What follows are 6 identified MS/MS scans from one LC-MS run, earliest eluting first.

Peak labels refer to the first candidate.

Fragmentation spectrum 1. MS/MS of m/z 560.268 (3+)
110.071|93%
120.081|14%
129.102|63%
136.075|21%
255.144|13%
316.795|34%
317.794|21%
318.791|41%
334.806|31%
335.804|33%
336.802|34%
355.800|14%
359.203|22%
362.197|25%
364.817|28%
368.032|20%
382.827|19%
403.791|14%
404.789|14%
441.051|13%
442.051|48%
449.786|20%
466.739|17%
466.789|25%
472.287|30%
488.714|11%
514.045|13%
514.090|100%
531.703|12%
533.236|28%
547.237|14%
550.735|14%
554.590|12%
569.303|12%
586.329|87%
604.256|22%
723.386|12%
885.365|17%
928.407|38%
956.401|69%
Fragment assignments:
* 359.20 = y3
* 472.29 = y4
* 586.33 = y5
* 723.39 = y6
* 362.20 = y6 2+
* 885.37 = b8
* 956.40 = b9
* 547.24 = b10 2+
* 604.26 = b11 2+
* 255.14 = y2-NH3
* 569.30 = y5-NH3
* 928.41 = a9
* 554.59 = precursor-NH3 3+
* 110.07 = H immonium
* 136.08 = Y immonium
Assignment: GGQYRCYGAHNLSPR, 90%
Mods: none
Share of listed intensity explained: 42%
Precursor neutral mass: 1677.782 Da

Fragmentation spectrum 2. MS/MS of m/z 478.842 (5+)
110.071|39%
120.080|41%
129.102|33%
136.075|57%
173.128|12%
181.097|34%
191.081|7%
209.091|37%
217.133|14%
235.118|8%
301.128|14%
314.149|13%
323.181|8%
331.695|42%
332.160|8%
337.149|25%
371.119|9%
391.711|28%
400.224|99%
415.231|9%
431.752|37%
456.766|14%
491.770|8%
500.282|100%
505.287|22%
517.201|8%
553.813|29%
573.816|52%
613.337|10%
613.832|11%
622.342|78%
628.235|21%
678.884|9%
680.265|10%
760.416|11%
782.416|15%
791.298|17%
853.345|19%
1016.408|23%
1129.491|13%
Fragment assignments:
* 400.22 = y6 2+
* 456.77 = y7 2+
* 500.28 = y8 2+
* 573.82 = y9 2+
* 622.34 = y10 2+
* 415.23 = y10 3+
* 678.88 = y11 2+
* 760.42 = y12 2+
* 235.12 = y2-H2O
* 782.42 = y6-NH3
* 391.71 = y6-NH3 2+
* 491.77 = y8-NH3 2+
* 613.34 = y10-H2O 2+
* 613.83 = y10-NH3 2+
* 209.09 = b2-H2O
* 337.15 = b3-H2O
* 853.35 = b7-H2O
* 1016.41 = b8-H2O
* 1129.49 = b9-H2O
* 301.13 = int. YH
* 314.15 = int. PFS-H2O
* 332.16 = int. PFS
* 517.20 = int. DTYH
* 110.07 = H immonium
* 120.08 = F immonium
* 136.08 = Y immonium
Assignment: EPQDTYHYLPFSLPHRRPH, 90%
Mods: none
Share of listed intensity explained: 72%
Precursor neutral mass: 2389.174 Da

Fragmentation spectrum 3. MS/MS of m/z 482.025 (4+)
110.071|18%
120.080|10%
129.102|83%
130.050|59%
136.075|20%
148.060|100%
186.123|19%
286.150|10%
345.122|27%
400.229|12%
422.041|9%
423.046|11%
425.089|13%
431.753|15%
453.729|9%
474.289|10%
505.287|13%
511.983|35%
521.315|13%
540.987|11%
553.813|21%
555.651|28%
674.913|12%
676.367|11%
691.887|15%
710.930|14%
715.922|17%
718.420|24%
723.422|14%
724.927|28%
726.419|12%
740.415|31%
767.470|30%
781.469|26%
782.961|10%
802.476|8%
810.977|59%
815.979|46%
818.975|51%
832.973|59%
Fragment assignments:
* 148.06 = y1
* 186.12 = b2
* 724.93 = b12 2+
* 781.47 = b13 2+
* 521.32 = b13 3+
* 832.97 = b14 2+
* 555.65 = b14 3+
* 130.05 = y1-H2O
* 715.92 = b12-H2O 2+
* 120.08 = F immonium
* 136.08 = Y immonium
Assignment: GKKLRVFVYRNSLCIE, 90%
Mods: none
Share of listed intensity explained: 37%
Precursor neutral mass: 1924.071 Da

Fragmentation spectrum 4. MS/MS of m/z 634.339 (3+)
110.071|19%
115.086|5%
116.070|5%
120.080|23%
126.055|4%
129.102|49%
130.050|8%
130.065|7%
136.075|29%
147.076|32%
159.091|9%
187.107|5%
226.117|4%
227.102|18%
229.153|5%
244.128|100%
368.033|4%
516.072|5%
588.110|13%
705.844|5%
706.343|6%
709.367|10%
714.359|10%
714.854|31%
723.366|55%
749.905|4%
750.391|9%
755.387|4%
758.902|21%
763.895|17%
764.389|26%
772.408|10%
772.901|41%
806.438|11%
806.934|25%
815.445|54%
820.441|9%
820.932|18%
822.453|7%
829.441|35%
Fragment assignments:
* 147.08 = y1
* 244.13 = y2
* 822.45 = y13 2+
* 723.37 = b11 2+
* 772.90 = b12 2+
* 829.44 = b13 2+
* 130.05 = y1-NH3
* 226.12 = y2-H2O
* 227.10 = y2-NH3
* 714.36 = b11-H2O 2+
* 714.85 = b11-NH3 2+
* 763.90 = b12-H2O 2+
* 764.39 = b12-NH3 2+
* 820.44 = b13-H2O 2+
* 820.93 = b13-NH3 2+
* 110.07 = H immonium
* 120.08 = F immonium
* 136.08 = Y immonium
Assignment: QEHTYRVVRFEVIPQ, 90%
Mods: none
Share of listed intensity explained: 64%
Precursor neutral mass: 1899.995 Da

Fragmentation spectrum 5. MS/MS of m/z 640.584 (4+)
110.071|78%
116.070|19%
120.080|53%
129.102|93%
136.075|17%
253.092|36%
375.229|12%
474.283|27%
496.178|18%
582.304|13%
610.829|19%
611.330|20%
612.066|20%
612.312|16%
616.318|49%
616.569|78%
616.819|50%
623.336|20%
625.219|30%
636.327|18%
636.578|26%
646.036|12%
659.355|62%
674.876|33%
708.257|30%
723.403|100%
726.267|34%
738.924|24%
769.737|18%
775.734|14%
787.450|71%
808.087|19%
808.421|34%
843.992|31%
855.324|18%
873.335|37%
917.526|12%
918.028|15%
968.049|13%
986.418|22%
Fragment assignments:
* 116.07 = y1
* 375.23 = y6 2+
* 659.36 = y10 2+
* 723.40 = y11 2+
* 787.45 = y12 2+
* 843.99 = y13 2+
* 917.53 = y14 2+
* 968.05 = y15 2+
* 808.09 = y19 3+
* 253.09 = b2
* 496.18 = b4
* 625.22 = b5
* 726.27 = b6
* 873.34 = b7
* 986.42 = b8
* 769.74 = b18 3+
* 708.26 = b6-H2O
* 855.32 = b7-H2O
* 636.33 = precursor-NH3 4+
* 110.07 = H immonium
* 120.08 = F immonium
* 136.08 = Y immonium
* 636.58 = precursor-NH3 4+ isotope
* 808.42 = y19 3+ isotope
* 918.03 = y14 2+ isotope
Assignment: HDNEETFLKKYLYEIARRHP, 99%
Mods: none
Share of listed intensity explained: 63%
Precursor neutral mass: 2558.307 Da

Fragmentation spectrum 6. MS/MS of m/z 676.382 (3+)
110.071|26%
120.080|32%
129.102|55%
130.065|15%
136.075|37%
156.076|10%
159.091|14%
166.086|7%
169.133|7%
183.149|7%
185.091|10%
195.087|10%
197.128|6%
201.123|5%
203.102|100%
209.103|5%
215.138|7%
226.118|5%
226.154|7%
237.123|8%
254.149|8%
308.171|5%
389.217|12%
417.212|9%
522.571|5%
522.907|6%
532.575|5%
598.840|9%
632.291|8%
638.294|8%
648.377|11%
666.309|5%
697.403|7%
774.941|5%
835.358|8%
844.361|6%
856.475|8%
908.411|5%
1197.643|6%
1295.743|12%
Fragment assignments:
* 203.10 = y2
* 598.84 = b10 2+
* 1295.74 = b11
* 648.38 = b11 2+
* 774.94 = b14 2+
* 856.48 = b15 2+
* 185.09 = y2-H2O
* 226.12 = b2-NH3
* 169.13 = int. VP-CO
* 197.13 = int. VP
* 209.10 = int. AH
* 254.15 = int. PVG
* 308.17 = int. AHV
* 417.21 = int. PVGY
* 110.07 = H immonium
* 136.08 = Y immonium
Assignment: NKEKVYIIAHVPVGYLPS, 90%
Mods: none
Share of listed intensity explained: 50%
Precursor neutral mass: 2026.124 Da

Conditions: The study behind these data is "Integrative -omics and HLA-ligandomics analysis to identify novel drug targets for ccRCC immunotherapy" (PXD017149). The sample analysed here came from Homo sapiens. Recorded for this sample: material: tumor tissue; clinical group: clear cell renal cell carcinoma; extract: HLA class II peptides (Tü39 and L243 immunoprecipitation). Enzyme: none (no digestion step). How were the spectra acquired? On LTQ Orbitrap, using HCD.